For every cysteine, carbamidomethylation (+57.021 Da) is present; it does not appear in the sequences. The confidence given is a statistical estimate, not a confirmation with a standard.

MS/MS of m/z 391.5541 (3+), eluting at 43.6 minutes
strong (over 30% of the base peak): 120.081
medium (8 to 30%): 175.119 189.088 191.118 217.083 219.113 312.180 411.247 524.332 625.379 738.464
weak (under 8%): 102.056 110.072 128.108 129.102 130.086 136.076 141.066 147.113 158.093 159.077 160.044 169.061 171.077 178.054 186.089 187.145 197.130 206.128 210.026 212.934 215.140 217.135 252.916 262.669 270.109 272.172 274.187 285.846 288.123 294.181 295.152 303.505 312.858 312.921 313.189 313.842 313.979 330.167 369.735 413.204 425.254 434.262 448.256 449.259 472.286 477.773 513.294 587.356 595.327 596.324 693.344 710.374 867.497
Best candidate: FASELTLVHR (firm)
Modified residues: none
Matched intensity: 74%
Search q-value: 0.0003
Protein match: Thioredoxin reductase (trxB, A0ABT6TRF1)
Residues: 164-173
Stretches of unproven order: none
Explained peaks: 102.056 (Imm-E) | 110.072 (Imm-H) | 120.081 (Imm-F) | 141.066 (internal AS-H2O) | 158.093 (y1-NH3) | 159.077 (internal AS) | 175.119 (y1) | 187.145 (internal LT-CO) | 189.088 (internal SE-CO) | 191.118 (a2) | 197.130 (internal LT-H2O) | 206.128 (y3^2) | 215.140 (internal LT) | 217.083 (internal SE) | 219.113 (b2) | 262.669 (y4^2) | 295.152 (y2-NH3) | 312.180 (y2) | 313.189 (y5^2) | 330.167 (internal SEL) | 369.735 (y6^2) | 411.247 (y3) | 425.254 (y7-H2O^2) | 434.262 (y7^2) | 477.773 (y8^2) | 513.294 (y9^2) | 524.332 (y4) | 625.379 (y5) | 738.464 (y6) | 867.497 (y7)

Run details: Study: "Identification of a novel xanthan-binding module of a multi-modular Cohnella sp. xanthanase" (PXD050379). The biological material was derived from Cohnella sp. Sample conditions: strain: 56 VKM B-36720; genome: JAZDQE000000000; material: culture supernatant (secretome); extract: in-gel tryptic digest. Digestion was done with trypsin. Run on Q Exactive HF, fragmented with HCD.